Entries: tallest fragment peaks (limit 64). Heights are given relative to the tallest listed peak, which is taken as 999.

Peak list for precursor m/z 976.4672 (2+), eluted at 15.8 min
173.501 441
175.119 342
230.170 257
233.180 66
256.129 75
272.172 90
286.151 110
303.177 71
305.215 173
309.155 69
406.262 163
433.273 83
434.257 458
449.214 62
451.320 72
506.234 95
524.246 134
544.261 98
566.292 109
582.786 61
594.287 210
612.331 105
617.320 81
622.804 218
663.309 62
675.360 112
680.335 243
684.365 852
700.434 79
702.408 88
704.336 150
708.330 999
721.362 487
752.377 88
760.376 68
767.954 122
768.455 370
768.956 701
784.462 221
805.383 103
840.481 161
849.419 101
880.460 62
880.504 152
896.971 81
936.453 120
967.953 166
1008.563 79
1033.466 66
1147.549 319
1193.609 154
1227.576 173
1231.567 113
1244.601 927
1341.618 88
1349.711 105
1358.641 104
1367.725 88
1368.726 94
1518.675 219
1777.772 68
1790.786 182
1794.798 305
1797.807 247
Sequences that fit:
  [TMTpro]-EC[Carbamidomethyl]NPPNSQPASYQR (confidence 0.99)
Modifications: a TMTpro tag on the N-terminus and carbamidomethylation on C2; Formula: C75[13C]7H127N23[15N]2O28S; Calculated monoisotopic mass: 1950.9179 Da; Explained intensity: 52%; Protein match: Peptidyl-prolyl cis-trans isomerase G (Ppig, O55035); Position in protein: 307-320; Protein's organism: Rattus norvegicus; Order not fixed by the main ion series: P5-N6, P9-Y12
Assignments: y1+ 175.119, y2+ 303.177, y6+ 721.362, y7+ 849.419, y8+ 936.453, y10+ 1147.549, y11+ 1244.601, y11++ 622.804, y12+ 1358.641, y13+ 1518.675, b1+ 434.257, b2+ 594.287, b3+ 708.330, b4+ 805.383, b8+ 1231.567, y2-NH3+ 286.151, y3-NH3+ 449.214, y6-NH3+ 704.336, y9-NH3+ 1033.466, y11-NH3+ 1227.576, y12-NH3+ 1341.618, a1+ 406.262, a2+ 566.292, a3+ 680.335, parent-NH3++ 967.953, internal-PAS 256.129, internal-NPP 309.155, internal-PPNSQ 524.246, intact tag 305.215

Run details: The sample originates from Rattus norvegicus. The protein sample was treated with trypsin for digestion. Fragmentation: HCD; instrument: Orbitrap Fusion.